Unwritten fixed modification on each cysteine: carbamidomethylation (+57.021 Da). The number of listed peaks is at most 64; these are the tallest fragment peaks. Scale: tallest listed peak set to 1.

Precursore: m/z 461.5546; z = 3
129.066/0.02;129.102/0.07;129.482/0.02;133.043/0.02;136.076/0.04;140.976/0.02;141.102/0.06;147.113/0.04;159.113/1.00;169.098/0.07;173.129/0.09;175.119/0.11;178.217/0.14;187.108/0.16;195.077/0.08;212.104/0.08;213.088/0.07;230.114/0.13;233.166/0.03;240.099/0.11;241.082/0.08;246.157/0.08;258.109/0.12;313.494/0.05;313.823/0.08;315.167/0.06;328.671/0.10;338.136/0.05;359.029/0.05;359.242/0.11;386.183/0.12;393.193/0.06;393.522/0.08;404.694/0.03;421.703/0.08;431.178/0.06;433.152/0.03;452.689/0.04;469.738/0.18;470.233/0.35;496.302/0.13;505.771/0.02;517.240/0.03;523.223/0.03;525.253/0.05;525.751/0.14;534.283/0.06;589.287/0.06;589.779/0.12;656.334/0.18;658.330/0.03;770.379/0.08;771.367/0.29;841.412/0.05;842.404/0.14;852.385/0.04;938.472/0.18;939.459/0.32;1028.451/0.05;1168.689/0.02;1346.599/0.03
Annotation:
* 175.12 = y1 +R
* 246.16 = y2 +A
* 359.24 = y3 +L
* 496.30 = y4 +H
* 656.33 = y5 +C
* 328.67 = y5²⁺
* 771.37 = y6 +N[Deamidated]
* 386.18 = y6²⁺
* 842.40 = y7 +A
* 421.70 = y7²⁺
* 939.46 = y8 +P
* 470.23 = y8²⁺
* 187.11 = b2 +SV
* 315.17 = b3 +Q
* 525.75 = y9-H2O²⁺
* 589.78 = y10-H2O²⁺
* 169.10 = b2-H2O
* 159.11 = a2
* 230.11 = int(QE-CO)
* 240.10 = int(QE-H2O)
* 258.11 = int(QE)
* 133.04 = immonium C(cam)
Top hit: SVQEPAN[Deamidated]CHLAR
Confidence: 0.99
PTMs: deamidation on N7 | Chemical formula: C56H91N19O20S | Bond coverage: 10 of 11 | Organism: Macaca mulatta

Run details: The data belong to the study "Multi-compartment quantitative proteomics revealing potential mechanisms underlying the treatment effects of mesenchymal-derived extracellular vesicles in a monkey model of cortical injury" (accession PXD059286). In terms of species, the sample is from Macaca mulatta. Conditions of this sample: material: depleted plasma; health: cortical injury of primary motor cortex; time: 14 days after injury (before second infusion). Proteolysis was carried out with trypsin. Instrument: Orbitrap Fusion Lumos, HCD.